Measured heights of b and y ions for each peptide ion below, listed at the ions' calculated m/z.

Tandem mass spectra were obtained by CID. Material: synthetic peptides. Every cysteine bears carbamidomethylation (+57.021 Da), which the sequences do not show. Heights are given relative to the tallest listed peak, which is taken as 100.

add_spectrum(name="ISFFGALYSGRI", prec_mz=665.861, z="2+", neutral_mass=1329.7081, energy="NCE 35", moz=[288.203, 345.224, 348.192, 390.224, 432.257, 492.269, 495.260, 552.282, 565.803, 595.320, 600.314, 609.319, 623.319, 708.404, 736.403, 779.441, 836.462, 899.466, 983.531, 986.498, 1043.520, 1130.599, 1199.621, 1217.631], i=[2, 11, 3, 1, 25, 13, 7, 11, 23, 56, 100, 46, 16, 26, 12, 9, 33, 7, 13, 4, 2, 7, 1, 2], label=["y2", "y3", "b3", "y7^2+", "y4", "y9^2+", "b4", "b5", "y10^2+", "y5", "b11^2+", "y11^2+", "b6", "y6", "b7", "y7", "y8", "b8", "y9", "b9", "b10", "y10", "b11", "y11"])

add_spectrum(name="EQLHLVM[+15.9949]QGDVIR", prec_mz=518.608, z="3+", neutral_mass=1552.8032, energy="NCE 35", moz=[175.119, 258.108, 288.203, 344.193, 360.706, 387.271, 417.711, 434.223, 467.245, 498.253, 502.298, 508.251, 559.320, 584.277, 592.316, 621.336, 633.811, 648.858, 687.378, 690.353, 720.404, 834.414, 867.439], i=[9, 2, 21, 14, 2, 26, 100, 18, 12, 16, 72, 7, 88, 7, 16, 4, 7, 16, 56, 2, 19, 12, 4], label=["y1", "b2", "y2", "y6^2+", "b6^2+", "y3", "y7^2+", "b7^2+", "y8^2+", "b8^2+", "y4", "b4", "y5", "b10^2+", "y10^2+", "b5", "b11^2+", "y11^2+", "y6", "b12^2+", "b6", "y7", "b7"])

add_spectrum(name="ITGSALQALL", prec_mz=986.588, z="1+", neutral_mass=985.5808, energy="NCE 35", moz=[430.230, 444.282, 543.314, 557.366, 628.403, 671.372, 715.435, 742.409, 772.456, 855.493, 873.504], i=[3, 4, 4, 3, 5, 23, 4, 52, 8, 100, 6], label=["b5", "y4", "b6", "y5", "y6", "b7", "y7", "b8", "y8", "b9", "y9"])

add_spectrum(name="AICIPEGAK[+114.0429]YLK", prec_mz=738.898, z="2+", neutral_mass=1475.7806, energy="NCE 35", moz=[345.159, 423.260, 458.243, 510.280, 555.296, 566.822, 646.837, 665.398, 665.845, 684.339, 703.379, 793.457, 812.397, 922.499, 1019.552, 1054.535, 1132.636, 1217.598, 1292.667, 1330.682], i=[27, 2, 9, 9, 1, 2, 19, 3, 2, 2, 2, 4, 2, 3, 100, 2, 10, 1, 3, 3], label=["b3", "y3", "b4", "y8^2+", "b5", "y9^2+", "y10^2+", "y4", "b11^2+", "b6", "y11^2+", "y6", "b8", "y7", "y8", "b9", "y9", "b10", "y10", "b11"])

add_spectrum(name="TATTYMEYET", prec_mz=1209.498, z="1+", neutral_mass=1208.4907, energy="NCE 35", moz=[669.291, 672.255, 798.334, 835.318, 936.366, 961.397, 1037.413, 1090.440], i=[7, 6, 21, 9, 4, 46, 9, 100], label=["b6", "y5", "b7", "y6", "y7", "b8", "y8", "b9"])

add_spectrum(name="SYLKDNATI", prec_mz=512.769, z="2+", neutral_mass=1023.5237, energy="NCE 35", moz=[233.150, 251.103, 304.187, 364.187, 387.721, 396.698, 447.222, 469.253, 492.282, 533.257, 607.309, 661.352, 721.352, 774.436, 792.389, 893.436], i=[21, 45, 2, 16, 4, 4, 77, 5, 5, 2, 2, 38, 4, 100, 43, 61], label=["y2", "b2", "y3", "b3", "y7^2+", "b7^2+", "b8^2+", "y8^2+", "b4", "y5", "b5", "y6", "b6", "y7", "b7", "b8"])

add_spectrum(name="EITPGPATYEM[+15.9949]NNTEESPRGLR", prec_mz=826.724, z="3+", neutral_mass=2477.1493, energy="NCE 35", moz=[774.857, 856.389, 906.913, 990.958, 1019.468, 1067.995, 1118.519], i=[6, 10, 10, 16, 10, 100, 23], label=["y13^2+", "y14^2+", "y15^2+", "y17^2+", "y18^2+", "y19^2+", "y20^2+"])

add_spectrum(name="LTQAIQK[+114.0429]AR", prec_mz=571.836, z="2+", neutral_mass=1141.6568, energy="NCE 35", moz=[175.119, 215.139, 246.156, 308.680, 343.198, 365.222, 400.741, 414.235, 449.261, 464.770, 484.780, 488.294, 515.294, 527.319, 616.353, 655.377, 729.437, 800.474, 897.515, 928.532, 968.552, 1029.580], i=[14, 5, 18, 4, 9, 2, 6, 42, 6, 50, 7, 56, 52, 41, 100, 17, 62, 52, 17, 17, 19, 2], label=["y1", "b2", "y2", "y4^2+", "b3", "y5^2+", "y6^2+", "b4", "b7^2+", "y7^2+", "b8^2+", "y3", "y8^2+", "b5", "y4", "b6", "y5", "y6", "b7", "y7", "b8", "y8"])